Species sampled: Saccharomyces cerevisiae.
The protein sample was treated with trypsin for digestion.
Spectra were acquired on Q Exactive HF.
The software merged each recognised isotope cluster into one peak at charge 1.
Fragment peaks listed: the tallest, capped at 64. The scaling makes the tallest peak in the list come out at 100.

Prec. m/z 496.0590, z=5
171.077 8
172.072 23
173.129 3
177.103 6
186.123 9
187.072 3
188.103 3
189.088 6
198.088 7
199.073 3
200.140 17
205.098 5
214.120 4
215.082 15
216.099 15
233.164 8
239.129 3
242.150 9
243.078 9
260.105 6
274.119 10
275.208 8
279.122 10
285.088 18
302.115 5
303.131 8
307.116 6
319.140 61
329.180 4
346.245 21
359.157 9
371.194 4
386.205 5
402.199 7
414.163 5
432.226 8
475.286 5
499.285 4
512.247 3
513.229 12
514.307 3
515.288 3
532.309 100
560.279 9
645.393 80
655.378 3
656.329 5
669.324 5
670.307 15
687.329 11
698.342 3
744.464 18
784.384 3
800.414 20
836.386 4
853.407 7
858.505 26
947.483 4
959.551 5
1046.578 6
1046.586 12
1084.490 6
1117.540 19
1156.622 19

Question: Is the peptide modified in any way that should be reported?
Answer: Nope.

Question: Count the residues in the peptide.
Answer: 23 residues in total.

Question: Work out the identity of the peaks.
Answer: ST-18 internal at 171.077; b_2 at 172.072; GF-28 internal at 177.103; NV-28 internal at 186.123; GE internal at 187.072; QS-28 internal at 188.103; ST internal at 189.088; QS-18 internal at 198.088; AK internal at 200.140; GF internal at 205.098; NV internal at 214.120; QS internal at 216.099; IQ internal at 242.150; y_2 at 275.208; b_3-17 at 302.115; SQS internal at 303.131; b_3 at 319.140; IQS internal at 329.180; y_3 at 346.245; KDD internal at 359.157; LGEA internal at 371.194; GEAK internal at 386.205; STNV internal at 402.199; b_4 at 432.226; y_4 at 475.286; y_5 at 532.309; b_5 at 560.279; y_6 at 645.393; y_7 at 744.464; y_8 at 858.505; y_9 at 959.551; y_10 at 1046.586

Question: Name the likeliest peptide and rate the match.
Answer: NGFIQSLKDDPSQSTNVLGEAKK
Conf.: 99%
Runners-up: none